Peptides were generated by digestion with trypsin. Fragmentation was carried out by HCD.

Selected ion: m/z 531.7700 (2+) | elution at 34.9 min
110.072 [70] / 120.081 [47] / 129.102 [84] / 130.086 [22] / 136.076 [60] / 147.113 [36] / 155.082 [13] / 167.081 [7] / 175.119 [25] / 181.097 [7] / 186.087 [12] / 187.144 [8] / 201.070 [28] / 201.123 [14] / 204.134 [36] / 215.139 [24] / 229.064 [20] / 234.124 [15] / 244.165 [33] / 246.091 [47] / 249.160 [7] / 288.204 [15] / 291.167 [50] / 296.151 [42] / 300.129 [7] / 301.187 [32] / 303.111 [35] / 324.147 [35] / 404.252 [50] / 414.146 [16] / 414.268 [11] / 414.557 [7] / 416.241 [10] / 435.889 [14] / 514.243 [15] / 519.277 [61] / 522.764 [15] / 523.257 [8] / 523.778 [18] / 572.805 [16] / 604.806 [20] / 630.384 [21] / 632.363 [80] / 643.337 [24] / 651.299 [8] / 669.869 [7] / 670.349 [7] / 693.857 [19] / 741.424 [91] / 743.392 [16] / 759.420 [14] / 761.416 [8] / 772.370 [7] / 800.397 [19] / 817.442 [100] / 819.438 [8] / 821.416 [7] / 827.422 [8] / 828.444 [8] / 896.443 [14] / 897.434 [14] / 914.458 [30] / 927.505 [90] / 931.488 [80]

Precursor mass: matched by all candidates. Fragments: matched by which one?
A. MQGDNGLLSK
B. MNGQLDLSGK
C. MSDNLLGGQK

Best fit: B
b and y ions matched: 2 for A, 11 for B and 2 for C.

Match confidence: high, 90%
Fragment matches: y1-18 (129.102), y1-17 (130.086), y1 (147.113), int GQ (186.087), int LS (201.123), y2 (204.134), b2-17 (229.064), b2 (246.091), y3 (291.167), int NGQ (300.129), b3 (303.111), y4 (404.252), b4-17 (414.146), y5 (519.277), p-18(2+) (522.764), p-17(2+) (523.257), y6 (632.363), y7-17 (743.392), b7 (772.370), y8 (817.442), y9-17 (914.458), y9 (931.488)